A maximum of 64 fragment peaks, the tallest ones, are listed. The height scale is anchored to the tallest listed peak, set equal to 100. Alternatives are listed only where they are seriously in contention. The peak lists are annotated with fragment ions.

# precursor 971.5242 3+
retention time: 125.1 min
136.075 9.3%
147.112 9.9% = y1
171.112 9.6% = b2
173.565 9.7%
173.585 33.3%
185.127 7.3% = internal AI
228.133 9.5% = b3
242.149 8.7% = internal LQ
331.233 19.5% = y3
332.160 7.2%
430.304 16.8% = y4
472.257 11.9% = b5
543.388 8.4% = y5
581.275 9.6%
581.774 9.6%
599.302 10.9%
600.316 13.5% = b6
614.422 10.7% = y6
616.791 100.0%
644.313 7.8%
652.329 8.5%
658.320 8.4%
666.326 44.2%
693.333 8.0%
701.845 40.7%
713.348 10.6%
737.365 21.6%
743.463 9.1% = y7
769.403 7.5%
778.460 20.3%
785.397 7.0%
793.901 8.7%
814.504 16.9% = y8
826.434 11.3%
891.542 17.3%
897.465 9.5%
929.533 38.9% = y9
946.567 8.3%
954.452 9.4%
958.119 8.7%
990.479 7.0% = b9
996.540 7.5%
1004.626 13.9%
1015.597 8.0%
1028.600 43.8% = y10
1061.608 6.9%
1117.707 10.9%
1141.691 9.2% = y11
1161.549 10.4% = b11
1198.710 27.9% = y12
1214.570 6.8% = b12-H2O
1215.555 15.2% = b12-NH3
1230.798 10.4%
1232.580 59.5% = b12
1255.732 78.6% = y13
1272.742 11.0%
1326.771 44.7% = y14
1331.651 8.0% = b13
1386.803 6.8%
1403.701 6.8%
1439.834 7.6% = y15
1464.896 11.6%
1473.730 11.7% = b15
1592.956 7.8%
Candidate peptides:
  VAGMLQNFEGNAVAAIAGGLVDAEALVALK [99%]
Chemical formula: C129H214N34O40S; Calculated monoisotopic mass: 2911.5477 Da; Precursor mass error: +1.0 ppm; Matched intensity: 49%; Precursor neutral mass: 2911.551 Da

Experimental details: This sample is of Mus musculus origin. Lacrimal glands lysed in 8 M urea buffer, sonicated; 200 µg protein digested with trypsin/Lys-C on S-Trap; nanoLC (C18, 120 min gradient) on Orbitrap Fusion, DDA top-20 HCD, label-free quantitation. The sample: material: lacrimal gland; strain: BALB/c; health: healthy control; time: 38 weeks of age; extract: urea lysate, S-Trap tryptic digest. Protease for the digest: trypsin. MS instrument: Orbitrap Fusion ETD | fragmentation: HCD.